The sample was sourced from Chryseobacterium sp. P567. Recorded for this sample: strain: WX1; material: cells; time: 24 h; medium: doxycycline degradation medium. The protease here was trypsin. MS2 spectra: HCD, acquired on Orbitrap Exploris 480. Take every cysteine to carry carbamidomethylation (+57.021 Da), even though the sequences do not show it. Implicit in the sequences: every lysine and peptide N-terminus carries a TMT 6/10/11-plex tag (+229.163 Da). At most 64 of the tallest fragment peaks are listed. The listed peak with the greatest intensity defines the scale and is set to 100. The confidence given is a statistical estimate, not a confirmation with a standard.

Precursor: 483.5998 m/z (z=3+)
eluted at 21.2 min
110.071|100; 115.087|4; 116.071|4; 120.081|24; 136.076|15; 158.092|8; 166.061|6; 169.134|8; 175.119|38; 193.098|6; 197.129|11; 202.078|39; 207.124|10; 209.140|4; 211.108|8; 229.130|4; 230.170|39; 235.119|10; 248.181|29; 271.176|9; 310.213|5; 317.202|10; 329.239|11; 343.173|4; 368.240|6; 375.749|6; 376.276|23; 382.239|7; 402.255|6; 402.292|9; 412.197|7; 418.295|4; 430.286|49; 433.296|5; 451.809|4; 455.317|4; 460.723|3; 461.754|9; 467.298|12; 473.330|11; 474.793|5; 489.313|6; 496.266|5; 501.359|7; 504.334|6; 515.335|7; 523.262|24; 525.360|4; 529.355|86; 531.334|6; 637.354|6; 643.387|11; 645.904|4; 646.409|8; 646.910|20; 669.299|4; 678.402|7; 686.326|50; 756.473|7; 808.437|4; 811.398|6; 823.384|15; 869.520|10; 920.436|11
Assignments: {"H immonium": 110.071, "Y immonium": 136.076, "y1-NH3": 158.092, "internal VP-CO": 169.134, "y1": 175.119, "internal VP": 197.129, "internal PH-CO": 207.124, "y2-NH3": 229.130, "intact tag": 230.170, "internal PH": 235.119, "internal LVP": 310.213, "b1": 317.202, "y3-NH3": 343.173, "b5++": 382.239, "a2": 402.292, "y6++": 412.197, "b2": 430.286, "y7++": 460.723, "a3": 501.359, "y4": 523.262, "b3": 529.355, "y5-NH3": 669.299, "y5": 686.326, "y6": 823.384, "y7": 920.436}
Match: SLVPHYYNAR [confident]
Monoisotopic mass: 1447.7775 Da
Explained intensity: 60%
Cleavage: one end was not made by the enzyme